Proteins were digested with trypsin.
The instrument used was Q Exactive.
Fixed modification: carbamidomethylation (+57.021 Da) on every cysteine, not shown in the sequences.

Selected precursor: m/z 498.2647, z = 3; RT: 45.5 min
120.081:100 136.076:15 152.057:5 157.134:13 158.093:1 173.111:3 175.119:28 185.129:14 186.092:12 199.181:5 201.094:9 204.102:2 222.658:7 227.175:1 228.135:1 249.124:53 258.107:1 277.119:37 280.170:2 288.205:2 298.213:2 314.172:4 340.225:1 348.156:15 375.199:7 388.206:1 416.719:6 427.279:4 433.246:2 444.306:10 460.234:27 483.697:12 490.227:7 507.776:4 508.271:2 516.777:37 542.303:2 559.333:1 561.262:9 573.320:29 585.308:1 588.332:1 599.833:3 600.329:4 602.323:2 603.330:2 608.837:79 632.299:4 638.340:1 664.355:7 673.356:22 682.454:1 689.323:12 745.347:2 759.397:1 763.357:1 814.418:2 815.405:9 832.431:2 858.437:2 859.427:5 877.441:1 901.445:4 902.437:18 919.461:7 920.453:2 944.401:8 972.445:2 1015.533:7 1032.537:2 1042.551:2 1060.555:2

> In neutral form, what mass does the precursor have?
That works out to 1491.772 Da: (m/z − 1.00728) × 3.

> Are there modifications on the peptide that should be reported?
No, nothing to report.

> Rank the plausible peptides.
FEALLSGSEDLRR
Confidence: 0.99

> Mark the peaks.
[(175.119, "y1"), (444.306, "y3"), (222.658, "y3^2"), (559.333, "y4"), (280.170, "y4^2"), (388.206, "y6^2"), (832.431, "y7"), (416.719, "y7^2"), (919.461, "y8"), (460.234, "y8^2"), (1032.537, "y9"), (516.777, "y9^2"), (573.320, "y10^2"), (608.837, "y11^2"), (673.356, "y12^2"), (277.119, "b2"), (348.156, "b3"), (158.093, "y1-17"), (427.279, "y3-17"), (542.303, "y4-17"), (814.418, "y7-18"), (815.405, "y7-17"), (901.445, "y8-18"), (902.437, "y8-17"), (507.776, "y9-18^2"), (599.833, "y11-18^2"), (600.329, "y11-17^2"), (664.355, "y12-18^2"), (249.124, "a2"), (157.134, "AL-28 internal"), (185.129, "AL internal"), (199.181, "LL-28 internal"), (227.175, "LL internal"), (298.213, "ALL internal"), (314.172, "EAL internal"), (120.081, "imm F")]

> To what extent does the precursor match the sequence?
Calculated m/z 498.2633 implies an error of +2.8 ppm.

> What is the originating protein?
ATP synthase subunit delta (atpH, Q57B85), residues 39 to 51.